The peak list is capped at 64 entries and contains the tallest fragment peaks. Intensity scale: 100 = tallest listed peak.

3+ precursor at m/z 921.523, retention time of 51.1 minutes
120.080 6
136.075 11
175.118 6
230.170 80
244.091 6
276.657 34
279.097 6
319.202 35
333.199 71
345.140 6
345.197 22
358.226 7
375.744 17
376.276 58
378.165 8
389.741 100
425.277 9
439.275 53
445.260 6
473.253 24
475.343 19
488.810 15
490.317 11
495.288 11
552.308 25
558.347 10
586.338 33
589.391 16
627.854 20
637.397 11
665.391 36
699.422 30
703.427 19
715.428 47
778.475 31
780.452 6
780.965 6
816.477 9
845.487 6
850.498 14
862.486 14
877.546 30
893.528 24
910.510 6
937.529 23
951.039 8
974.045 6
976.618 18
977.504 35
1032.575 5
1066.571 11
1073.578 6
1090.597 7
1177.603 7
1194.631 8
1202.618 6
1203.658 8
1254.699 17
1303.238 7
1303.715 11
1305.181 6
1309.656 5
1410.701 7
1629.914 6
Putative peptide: [TMT6plex]-DQLIYN[Deamidated]LLK[TMT6plex]EEQTPQNK[TMT6plex]
P(correct): 0.99
Modifications: a TMT 6/10/11-plex tag on the N-terminus, deamidation on N6, a TMT 6/10/11-plex tag on K9 and a TMT 6/10/11-plex tag on K17
Share of listed intensity explained: 38%
Bond coverage: 13 of 16
Assigned peaks:
| m/z | ion |
|---|---|
| 376.276 | y1 |
| 490.317 | y2 |
| 715.428 | y4 |
| 816.477 | y5 |
| 1073.578 | y7 |
| 1202.618 | y8 |
| 893.528 | y11²⁺ |
| 951.039 | y12²⁺ |
| 1032.575 | y13²⁺ |
| 345.197 | b1 |
| 473.253 | b2 |
| 586.338 | b3 |
| 699.422 | b4 |
| 862.486 | b5 |
| 977.504 | b6 |
| 1090.597 | b7 |
| 780.965 | b9²⁺ |
| 845.487 | b10²⁺ |
| 974.045 | b12²⁺ |
| 445.260 | a2 |
| 558.347 | a3 |
| 136.075 | immonium Y |
| 230.170 | intact tag |

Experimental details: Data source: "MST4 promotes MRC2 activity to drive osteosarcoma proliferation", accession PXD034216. The sample analysed here came from Homo sapiens. enzyme=trypsin. The instrument was Orbitrap Fusion, and the fragmentation method was HCD.